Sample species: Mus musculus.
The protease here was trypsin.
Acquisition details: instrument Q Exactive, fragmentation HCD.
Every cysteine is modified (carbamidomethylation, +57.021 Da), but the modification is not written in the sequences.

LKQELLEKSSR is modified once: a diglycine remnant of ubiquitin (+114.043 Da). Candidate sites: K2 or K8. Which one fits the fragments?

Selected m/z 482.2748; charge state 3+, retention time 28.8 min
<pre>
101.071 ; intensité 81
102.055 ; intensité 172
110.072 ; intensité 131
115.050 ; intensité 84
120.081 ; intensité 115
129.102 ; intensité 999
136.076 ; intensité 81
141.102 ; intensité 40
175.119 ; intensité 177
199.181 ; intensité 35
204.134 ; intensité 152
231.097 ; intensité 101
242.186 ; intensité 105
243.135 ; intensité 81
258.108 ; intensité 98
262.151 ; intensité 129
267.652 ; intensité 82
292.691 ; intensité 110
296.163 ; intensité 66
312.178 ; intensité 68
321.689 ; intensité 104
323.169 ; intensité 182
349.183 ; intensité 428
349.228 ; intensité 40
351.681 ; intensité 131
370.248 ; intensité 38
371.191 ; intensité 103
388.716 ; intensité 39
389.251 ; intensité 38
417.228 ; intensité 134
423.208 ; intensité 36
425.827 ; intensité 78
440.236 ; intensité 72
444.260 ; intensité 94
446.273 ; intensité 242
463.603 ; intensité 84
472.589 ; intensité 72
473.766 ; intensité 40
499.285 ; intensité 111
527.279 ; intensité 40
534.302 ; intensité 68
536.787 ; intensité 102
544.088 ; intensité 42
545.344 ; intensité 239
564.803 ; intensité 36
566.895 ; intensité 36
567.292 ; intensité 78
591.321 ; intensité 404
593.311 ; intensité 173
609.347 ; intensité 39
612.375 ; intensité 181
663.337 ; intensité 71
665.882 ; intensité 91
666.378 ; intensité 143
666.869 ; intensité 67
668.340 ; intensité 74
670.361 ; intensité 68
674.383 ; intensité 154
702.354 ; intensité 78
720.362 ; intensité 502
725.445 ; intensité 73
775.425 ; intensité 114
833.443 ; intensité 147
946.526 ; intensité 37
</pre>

The peptide is LKQELLEK[+114.0429]SSR; the site is K8. Supporting ion data: y4 at 591.321, b5 at 612.375 and y5 at 720.362. Fit: K8, not K2.

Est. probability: 0.99
Assigned peaks: y1 (175.119) | y2 (262.151) | y3 (349.183) | y4 (591.321) | y4²⁺ (296.163) | y5 (720.362) | y6 (833.443) | y6²⁺ (417.228) | y7 (946.526) | y7²⁺ (473.766) | y10²⁺ (666.378) | b2 (242.186) | b3 (370.248) | b4 (499.285) | b5 (612.375) | b6 (725.445) | y5-H2O (702.354) | y5-H2O²⁺ (351.681) | y9-H2O²⁺ (593.311) | internal QEL (371.191) | Imm-Q (101.071) | Imm-E (102.055)